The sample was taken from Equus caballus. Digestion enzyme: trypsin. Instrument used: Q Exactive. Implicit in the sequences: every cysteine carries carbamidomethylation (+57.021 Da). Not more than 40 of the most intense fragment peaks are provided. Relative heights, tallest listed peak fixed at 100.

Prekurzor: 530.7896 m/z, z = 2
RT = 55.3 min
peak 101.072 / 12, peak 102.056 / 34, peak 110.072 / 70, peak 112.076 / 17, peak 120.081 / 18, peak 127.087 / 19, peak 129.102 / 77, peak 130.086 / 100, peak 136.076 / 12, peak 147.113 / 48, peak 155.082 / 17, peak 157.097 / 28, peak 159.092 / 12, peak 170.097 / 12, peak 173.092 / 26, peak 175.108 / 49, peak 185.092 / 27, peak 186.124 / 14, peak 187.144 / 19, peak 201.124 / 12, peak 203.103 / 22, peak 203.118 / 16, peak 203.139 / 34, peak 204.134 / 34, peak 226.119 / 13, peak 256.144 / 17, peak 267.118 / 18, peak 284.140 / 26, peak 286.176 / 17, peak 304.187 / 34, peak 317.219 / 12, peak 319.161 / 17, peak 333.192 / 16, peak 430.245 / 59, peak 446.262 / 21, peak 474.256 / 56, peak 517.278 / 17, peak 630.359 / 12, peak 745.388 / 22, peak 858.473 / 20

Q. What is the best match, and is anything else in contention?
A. TTLDLSPWK (firm, 99%)

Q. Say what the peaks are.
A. 129.102: y1-H2O, 130.086: y1-NH3, 147.113: y1, 159.092: Imm-W, 175.108: a2, 185.092: b2-H2O, 203.103: b2, 333.192: y2, 430.245: y3, 517.278: y4, 630.359: y5, 745.388: y6, 858.473: y7

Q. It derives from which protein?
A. Apolipoprotein B (APOB, A0A3Q2HRX3), residues 3579 to 3587.

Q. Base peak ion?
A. m/z 130.086, ion y1-NH3, the last residue (K), charge 1+ after loss of ammonia.

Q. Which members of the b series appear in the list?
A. b2.

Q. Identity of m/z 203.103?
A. The peak at m/z 203.103 comes from b2, that is, the first 2 residues (TT), charge 1+.